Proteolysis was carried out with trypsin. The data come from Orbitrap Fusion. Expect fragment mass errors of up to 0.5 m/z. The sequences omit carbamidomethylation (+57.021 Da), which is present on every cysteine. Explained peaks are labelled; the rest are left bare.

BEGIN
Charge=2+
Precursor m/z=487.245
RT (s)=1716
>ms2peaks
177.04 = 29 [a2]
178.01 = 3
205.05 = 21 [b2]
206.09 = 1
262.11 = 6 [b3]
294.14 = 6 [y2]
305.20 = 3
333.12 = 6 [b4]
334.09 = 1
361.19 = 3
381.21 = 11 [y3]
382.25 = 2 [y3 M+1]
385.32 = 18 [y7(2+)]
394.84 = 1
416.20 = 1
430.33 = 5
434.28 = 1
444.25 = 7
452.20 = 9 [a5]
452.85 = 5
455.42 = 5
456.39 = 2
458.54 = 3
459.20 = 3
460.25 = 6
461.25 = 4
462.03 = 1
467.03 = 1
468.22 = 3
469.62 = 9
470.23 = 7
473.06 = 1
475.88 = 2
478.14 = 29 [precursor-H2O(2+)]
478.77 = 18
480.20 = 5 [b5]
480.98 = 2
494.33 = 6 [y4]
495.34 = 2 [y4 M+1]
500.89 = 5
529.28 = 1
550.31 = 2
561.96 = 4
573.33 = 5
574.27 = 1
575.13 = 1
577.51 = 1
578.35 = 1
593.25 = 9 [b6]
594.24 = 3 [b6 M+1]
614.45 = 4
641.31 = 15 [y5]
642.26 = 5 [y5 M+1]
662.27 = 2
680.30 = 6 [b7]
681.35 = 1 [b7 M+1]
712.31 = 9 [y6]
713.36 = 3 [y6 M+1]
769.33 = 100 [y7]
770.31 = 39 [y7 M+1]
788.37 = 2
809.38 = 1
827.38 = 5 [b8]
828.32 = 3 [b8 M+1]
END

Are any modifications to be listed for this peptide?
Yes, oxidation on M5.

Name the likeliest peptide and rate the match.
* GFGAM[Oxidation]ISFK: 99%

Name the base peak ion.
The peak at m/z 769.33 is assigned to y7, which represents the last 7 residues (GAMISFK), charge 1+.

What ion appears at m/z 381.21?
The m/z 381.21 peak is y3, meaning the last 3 residues (SFK), charge 1+.

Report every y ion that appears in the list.
y2, y3, y4, y5, y6 and y7.

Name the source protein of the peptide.
Cystathionine gamma-synthase (B2M23_08265, A0AAC9QTQ4), residues 292 to 300; it is shared, with other genes numbering 1.